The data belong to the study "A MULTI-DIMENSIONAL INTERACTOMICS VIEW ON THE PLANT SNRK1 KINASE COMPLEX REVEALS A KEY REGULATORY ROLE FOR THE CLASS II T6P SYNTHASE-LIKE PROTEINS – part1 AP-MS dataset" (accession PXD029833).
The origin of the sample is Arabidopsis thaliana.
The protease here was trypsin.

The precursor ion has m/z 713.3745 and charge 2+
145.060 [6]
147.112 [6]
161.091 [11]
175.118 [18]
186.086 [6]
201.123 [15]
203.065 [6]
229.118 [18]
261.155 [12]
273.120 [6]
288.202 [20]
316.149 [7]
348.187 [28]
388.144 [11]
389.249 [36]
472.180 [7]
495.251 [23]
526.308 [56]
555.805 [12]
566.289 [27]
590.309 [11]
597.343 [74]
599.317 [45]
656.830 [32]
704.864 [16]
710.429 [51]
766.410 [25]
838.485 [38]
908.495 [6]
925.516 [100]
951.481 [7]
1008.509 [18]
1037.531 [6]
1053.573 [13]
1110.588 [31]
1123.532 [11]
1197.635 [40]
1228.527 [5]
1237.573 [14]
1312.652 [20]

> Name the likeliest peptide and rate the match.
IDSGQSQLAHTLR [99%]

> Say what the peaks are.
145.060 (int. SG) | 175.118 (y1) | 186.086 (int. GQ) | 201.123 (a2) | 203.065 (int. DS) | 229.118 (b2) | 273.120 (int. SGQ) | 288.202 (y2) | 316.149 (b3) | 388.144 (int. DSGQ) | 389.249 (y3) | 526.308 (y4) | 555.805 (y10++) | 590.309 (y11-H2O++) | 597.343 (y5) | 599.317 (y11++) | 656.830 (y12++) | 704.864 (prec-NH3++) | 710.429 (y6) | 838.485 (y7) | 908.495 (y8-NH3) | 925.516 (y8) | 1053.573 (y9) | 1110.588 (y10) | 1197.635 (y11) | 1312.652 (y12)

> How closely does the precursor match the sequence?
A theoretical m/z of 713.3759 puts the error at -1.9 ppm.

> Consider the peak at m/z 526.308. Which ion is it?
Ion: y4. m/z: 526.308. Corresponds to the last 4 residues (HTLR), charge 1+.

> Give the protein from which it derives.
Varicose-related protein (VCR, Q9LTT9), residues 1137 to 1149 (not unique: other genes encoding it, 3).